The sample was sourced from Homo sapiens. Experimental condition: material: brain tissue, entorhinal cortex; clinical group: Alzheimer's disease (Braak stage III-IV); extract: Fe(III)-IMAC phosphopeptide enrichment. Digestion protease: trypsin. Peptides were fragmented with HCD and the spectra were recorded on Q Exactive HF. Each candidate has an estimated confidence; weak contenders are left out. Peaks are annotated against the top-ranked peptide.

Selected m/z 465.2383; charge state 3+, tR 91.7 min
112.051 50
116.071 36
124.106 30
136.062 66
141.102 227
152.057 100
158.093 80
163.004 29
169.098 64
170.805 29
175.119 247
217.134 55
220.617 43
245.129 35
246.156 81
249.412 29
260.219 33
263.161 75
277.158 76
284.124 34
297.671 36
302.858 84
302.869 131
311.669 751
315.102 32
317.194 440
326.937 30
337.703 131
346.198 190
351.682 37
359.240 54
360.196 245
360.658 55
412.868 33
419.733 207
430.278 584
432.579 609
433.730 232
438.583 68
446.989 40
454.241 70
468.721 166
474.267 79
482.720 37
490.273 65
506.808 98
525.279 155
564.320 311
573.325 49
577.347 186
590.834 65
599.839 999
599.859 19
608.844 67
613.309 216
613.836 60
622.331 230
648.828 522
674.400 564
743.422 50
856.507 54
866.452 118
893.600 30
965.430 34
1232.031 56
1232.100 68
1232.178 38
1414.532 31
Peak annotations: 175.119 is y1; 246.156 is y2; 317.194 is y3; 430.278 is y4; 577.347 is y5; 674.400 is y6; 337.703 is y6^2; 613.309 is y10^2; 648.828 is y11^2; 169.098 is b2; 284.124 is b3; 220.617 is b4^2; 277.158 is b5^2; 360.658 is b6^2; 482.720 is b8^2; 158.093 is y1-NH3; 743.422 is y7-H3PO4; 856.507 is y8-H3PO4; 506.808 is y9-H3PO4^2; 564.320 is y10-H3PO4^2; 599.839 is y11-H3PO4^2; 622.331 is b6-H3PO4; 311.669 is b6-H3PO4^2; 360.196 is b7-H3PO4^2; 866.452 is b8-H3PO4; 433.730 is b8-H3PO4^2; 490.273 is b9-H3PO4^2; 141.102 is a2; 432.579 is parent-H3PO4^3; 217.134 is internal-PF-CO; 245.129 is internal-PF
Assignment: PADRLS[Phospho]PFLAAR - 99%
PTMs: phosphorylation on S6 | Elemental formula: C59H97N18O19P | Precursor error: +1.1 ppm | Share of listed intensity explained: 76% | Bond coverage: 11 of 11 | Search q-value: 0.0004 | From protein: TBC1 domain family member 24 (TBC1D24, Q9ULP9) | Position in protein: 475-486 | Order not shown by the fragments: none